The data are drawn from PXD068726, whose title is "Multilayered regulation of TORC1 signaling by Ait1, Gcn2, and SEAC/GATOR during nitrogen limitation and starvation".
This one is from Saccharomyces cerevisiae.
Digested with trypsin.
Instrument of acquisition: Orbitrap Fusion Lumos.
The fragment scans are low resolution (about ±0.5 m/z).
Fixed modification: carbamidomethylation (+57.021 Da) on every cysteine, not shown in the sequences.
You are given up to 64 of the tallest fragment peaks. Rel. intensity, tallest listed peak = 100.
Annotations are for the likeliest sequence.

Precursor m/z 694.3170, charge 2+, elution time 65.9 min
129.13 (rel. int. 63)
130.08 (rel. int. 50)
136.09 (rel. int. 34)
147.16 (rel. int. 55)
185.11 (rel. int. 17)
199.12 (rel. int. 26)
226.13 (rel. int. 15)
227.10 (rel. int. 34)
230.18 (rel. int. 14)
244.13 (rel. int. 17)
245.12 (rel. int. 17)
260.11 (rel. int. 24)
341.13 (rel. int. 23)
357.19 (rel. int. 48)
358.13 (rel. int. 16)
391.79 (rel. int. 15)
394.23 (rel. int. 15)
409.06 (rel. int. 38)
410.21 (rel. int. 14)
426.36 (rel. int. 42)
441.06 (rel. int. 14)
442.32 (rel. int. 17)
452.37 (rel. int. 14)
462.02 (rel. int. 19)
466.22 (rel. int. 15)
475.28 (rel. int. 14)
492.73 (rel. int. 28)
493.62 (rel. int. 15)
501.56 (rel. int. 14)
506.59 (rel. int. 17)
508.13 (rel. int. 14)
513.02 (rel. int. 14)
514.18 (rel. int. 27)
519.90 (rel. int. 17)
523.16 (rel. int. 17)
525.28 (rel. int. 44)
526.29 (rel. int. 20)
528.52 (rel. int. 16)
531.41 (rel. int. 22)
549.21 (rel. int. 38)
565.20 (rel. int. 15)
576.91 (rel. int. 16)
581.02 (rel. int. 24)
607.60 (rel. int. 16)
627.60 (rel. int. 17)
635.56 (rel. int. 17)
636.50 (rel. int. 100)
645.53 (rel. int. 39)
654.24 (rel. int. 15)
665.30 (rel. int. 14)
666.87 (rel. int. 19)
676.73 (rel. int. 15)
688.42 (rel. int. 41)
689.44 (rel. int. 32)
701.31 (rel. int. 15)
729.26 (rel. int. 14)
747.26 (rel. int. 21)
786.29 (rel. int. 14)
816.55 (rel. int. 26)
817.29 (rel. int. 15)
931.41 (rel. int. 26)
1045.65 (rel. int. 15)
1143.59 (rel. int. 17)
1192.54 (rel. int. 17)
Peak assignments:
- 129.13: y1-H2O
- 136.09: Y immonium
- 147.16: y1
- 227.10: b2-H2O
- 260.11: y2
- 341.13: b3-H2O
- 357.19: y3
- 358.13: y3 M+1
- 409.06: y7-H3PO4²⁺
- 426.36: y4-H3PO4
- 525.28: y5-H3PO4
- 526.29: y5-H3PO4 M+1
- 645.53: p-H3PO4²⁺
- 688.42: y6-H3PO4
- 747.26: b6-H2O
- 786.29: y6
- 816.55: y7-H3PO4
- 931.41: y8-H3PO4
- 1045.65: y9-H3PO4
- 1143.59: y9 or b10-H3PO4
Call: EDNDKYVS[+79.9663]PIK
Assignment confidence: high
Theoretical neutral mass: 1386.6068 Da
Error: +9.1 ppm
Share of listed intensity explained: 42%
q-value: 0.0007
Protein's organism: Saccharomyces cerevisiae
Residues the ladder does not order: E1-K5, Y6-S8